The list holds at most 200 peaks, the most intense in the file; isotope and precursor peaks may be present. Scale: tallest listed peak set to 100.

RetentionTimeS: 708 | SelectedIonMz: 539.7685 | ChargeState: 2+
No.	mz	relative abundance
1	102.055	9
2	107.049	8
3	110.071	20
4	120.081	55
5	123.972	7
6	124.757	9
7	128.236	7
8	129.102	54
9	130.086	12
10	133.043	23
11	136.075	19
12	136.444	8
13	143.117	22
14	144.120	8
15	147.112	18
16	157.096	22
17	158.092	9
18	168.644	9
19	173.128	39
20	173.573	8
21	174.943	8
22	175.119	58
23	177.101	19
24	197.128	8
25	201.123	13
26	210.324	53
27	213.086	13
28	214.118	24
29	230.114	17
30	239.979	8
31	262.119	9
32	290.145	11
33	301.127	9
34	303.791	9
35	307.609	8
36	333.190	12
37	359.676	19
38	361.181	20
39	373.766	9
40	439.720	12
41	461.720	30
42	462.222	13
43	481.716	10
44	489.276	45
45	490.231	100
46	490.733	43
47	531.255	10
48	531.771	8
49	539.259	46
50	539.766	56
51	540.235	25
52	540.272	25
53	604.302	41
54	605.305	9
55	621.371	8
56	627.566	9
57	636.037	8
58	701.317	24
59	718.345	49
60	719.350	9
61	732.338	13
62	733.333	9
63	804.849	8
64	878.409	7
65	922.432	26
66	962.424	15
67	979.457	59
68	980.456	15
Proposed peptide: VGGFNDKADR
Confidence in the match: near certain, 99%
Formula: C45H71N15O16
Matched intensity: 61%
Backbone bonds with an ion: 9 of 9
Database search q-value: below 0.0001
From protein: Retinoschisin-like (LOC116303700, A0A6P8IQE7)
Protein positions: 34-43
Ion assignments:
m/z 175.119: y1
m/z 290.145: y2
m/z 489.276: y4
m/z 604.302: y5
m/z 922.432: y8
m/z 461.720: y8++
m/z 979.457: y9
m/z 490.231: y9++
m/z 157.096: b2
m/z 214.118: b3
m/z 361.181: b4
m/z 718.345: b7
m/z 359.676: b7++
m/z 158.092: y1-NH3
m/z 962.424: y9-NH3
m/z 481.716: y9-NH3++
m/z 701.317: b7-NH3
m/z 129.102: a2
m/z 333.190: a4
m/z 531.255: prec-NH3++
m/z 539.766: prec++
m/z 262.119: int(FN)
m/z 120.081: imm F
m/z 462.222: y8++ 13C
m/z 490.733: y9++ 13C
m/z 540.272: prec++ 13C
m/z 605.305: y5 13C
m/z 719.350: b7 13C
m/z 980.456: y9 13C

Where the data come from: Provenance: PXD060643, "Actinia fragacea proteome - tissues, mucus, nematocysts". The sample was prepared from Actinia fragacea. Sample conditions: material: nematocysts; extract: SDT buffer protein extract, trypsin digest. Enzyme: trypsin. The instrument in this experiment was Q Exactive HF.